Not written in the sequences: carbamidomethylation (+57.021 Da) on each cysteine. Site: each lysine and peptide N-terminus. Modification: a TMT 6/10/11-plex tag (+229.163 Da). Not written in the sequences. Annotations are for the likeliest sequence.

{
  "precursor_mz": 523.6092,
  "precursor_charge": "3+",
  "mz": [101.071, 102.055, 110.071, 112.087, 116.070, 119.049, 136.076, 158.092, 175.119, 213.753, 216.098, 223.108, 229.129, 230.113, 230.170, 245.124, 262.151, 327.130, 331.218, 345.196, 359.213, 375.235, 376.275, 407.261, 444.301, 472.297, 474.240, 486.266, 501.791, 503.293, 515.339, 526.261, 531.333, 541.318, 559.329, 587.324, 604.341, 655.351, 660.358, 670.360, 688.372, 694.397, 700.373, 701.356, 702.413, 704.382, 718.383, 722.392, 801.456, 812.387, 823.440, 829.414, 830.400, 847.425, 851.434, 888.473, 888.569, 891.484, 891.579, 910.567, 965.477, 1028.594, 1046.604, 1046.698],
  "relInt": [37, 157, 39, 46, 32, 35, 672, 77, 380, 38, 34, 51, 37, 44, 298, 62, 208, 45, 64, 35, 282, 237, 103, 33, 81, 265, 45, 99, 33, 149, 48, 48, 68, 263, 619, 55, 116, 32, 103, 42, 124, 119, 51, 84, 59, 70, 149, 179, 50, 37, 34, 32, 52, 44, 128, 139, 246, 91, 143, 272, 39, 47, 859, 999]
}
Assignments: y1 = 175.119 | y2 = 262.151 | y3 = 375.235 | y4 = 503.293 | y5 = 604.341 | y6 = 718.383 | y7 = 847.425 | b1 = 359.213 | b2 = 472.297 | b3 = 559.329 | b4 = 722.392 | b5 = 851.434 | b6 = 965.477 | y1-NH3 = 158.092 | y2-NH3 = 245.124 | y4-NH3 = 486.266 | y6-H2O = 700.373 | y6-NH3 = 701.356 | y7-H2O = 829.414 | y7-NH3 = 830.400 | b3-H2O = 541.318 | b4-H2O = 704.382 | a1 = 331.218 | a2 = 444.301 | a3 = 531.333 | a4 = 694.397 | a5 = 823.440 | NT internal = 216.098 | TQ internal = 230.113 | imm(Q) = 101.071 | imm(E) = 102.055 | imm(R-NH3) = 112.087 | imm(Y) = 136.076 | tag ion = 230.170
Candidate peptides:
1) EISYENTQISR - 99%
Modifications: only the fixed ones
Formula: C64[13C]4H110N17[15N]O24
Calculated monoisotopic mass: 1567.8045 Da
Error: +0.8 ppm
Cleavages seen: 10 of 10
Protein: UDP-glucose:glycoprotein glucosyltransferase 1 (UGGT1, Q9NYU2)
Taxon: Homo sapiens

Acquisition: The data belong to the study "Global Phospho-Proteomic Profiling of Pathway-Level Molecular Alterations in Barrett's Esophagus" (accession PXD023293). In terms of species, the sample is from Homo sapiens. Sample conditions: material: esophageal biopsy; multiplexed: Barrett's esophagus, paired adjacent normal and non-Barrett's control biopsies. enzyme=trypsin. Recorded on Q Exactive HF-X. Fragment m/z values are singly charged equivalents where a charge could be assigned, and as recorded otherwise.